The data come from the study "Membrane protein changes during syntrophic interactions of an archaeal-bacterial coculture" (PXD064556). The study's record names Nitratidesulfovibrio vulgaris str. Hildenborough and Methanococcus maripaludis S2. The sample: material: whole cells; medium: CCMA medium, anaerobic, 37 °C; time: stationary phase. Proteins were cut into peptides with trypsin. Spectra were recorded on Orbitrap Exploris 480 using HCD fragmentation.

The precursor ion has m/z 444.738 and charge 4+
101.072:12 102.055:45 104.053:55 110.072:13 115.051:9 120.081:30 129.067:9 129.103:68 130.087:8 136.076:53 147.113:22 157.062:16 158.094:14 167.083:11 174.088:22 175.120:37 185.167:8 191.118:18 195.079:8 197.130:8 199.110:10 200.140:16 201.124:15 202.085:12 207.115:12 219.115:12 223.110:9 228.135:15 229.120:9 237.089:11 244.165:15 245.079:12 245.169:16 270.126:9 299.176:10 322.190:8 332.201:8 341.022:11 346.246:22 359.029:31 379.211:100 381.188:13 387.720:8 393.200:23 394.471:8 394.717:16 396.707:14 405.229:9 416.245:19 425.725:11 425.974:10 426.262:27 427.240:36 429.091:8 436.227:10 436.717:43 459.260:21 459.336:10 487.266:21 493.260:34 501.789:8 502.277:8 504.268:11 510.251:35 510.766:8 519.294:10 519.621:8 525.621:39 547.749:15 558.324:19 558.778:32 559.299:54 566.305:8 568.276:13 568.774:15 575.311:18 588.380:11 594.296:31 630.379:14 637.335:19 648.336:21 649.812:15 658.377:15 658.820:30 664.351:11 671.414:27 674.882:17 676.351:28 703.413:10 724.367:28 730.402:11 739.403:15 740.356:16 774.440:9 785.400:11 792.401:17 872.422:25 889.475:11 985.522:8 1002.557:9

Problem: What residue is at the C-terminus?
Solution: K (lysine).

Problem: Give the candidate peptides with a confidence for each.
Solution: NSPEAFKLDADEIAKK
Certainty: 99%

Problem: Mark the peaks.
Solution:
Imm-E 102.055
Imm-F 120.081
y1-H2O 129.103
y1-NH3 130.087
y1 147.113
a2 174.088
b2 202.085
y3 346.246
y7-NH3++ 379.211
y7++ 387.720
y14++++ 394.471
y8-H2O++ 436.227
y8-NH3++ 436.717
y4 459.336
y13+++ 493.260
y9++ 501.789
y14+++ 525.621
y5 588.380
y12++ 674.882
y6 703.413
y13-H2O++ 730.402
y13++ 739.403
y7 774.440
y8-NH3 872.422
y8 889.475
y9-NH3 985.522
y9 1002.557
Probable second peptide in the scan: AFLVGPASK, charge 2, m/z 445.26; its peaks: b2 219.115, b3 332.201, y5 459.260, y6 558.324, y7 671.414